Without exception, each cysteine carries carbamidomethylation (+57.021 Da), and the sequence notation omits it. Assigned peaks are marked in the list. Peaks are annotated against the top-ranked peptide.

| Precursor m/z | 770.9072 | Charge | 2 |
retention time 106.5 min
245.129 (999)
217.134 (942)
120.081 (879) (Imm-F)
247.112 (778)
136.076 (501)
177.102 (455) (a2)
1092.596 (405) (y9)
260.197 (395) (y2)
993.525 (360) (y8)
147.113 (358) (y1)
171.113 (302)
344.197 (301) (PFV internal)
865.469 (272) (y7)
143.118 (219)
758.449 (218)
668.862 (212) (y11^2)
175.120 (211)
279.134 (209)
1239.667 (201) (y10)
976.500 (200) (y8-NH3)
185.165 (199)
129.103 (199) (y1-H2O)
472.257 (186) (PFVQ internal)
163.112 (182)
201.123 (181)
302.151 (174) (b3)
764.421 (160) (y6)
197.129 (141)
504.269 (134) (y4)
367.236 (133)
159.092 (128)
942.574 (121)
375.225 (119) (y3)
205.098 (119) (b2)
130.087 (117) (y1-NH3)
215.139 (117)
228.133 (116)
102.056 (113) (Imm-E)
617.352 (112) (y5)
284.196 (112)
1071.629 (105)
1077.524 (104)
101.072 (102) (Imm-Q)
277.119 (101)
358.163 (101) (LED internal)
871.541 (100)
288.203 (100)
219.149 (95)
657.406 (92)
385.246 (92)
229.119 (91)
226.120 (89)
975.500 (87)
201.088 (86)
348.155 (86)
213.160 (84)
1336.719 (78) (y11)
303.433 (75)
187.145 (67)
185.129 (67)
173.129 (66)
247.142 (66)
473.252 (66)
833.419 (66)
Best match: GFPFVQTFLEDIK
Confidence in the match: 0.99
Lower-ranked matches: none close
Precursor mass error: +1.6 ppm
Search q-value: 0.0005
Residues whose order the peaks leave open: G1-F2

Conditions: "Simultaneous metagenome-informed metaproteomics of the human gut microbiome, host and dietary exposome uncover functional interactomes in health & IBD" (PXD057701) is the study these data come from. Species listed for the study: Homo sapiens and Mus musculus. The digestion used trypsin. Fragmentation type: HCD.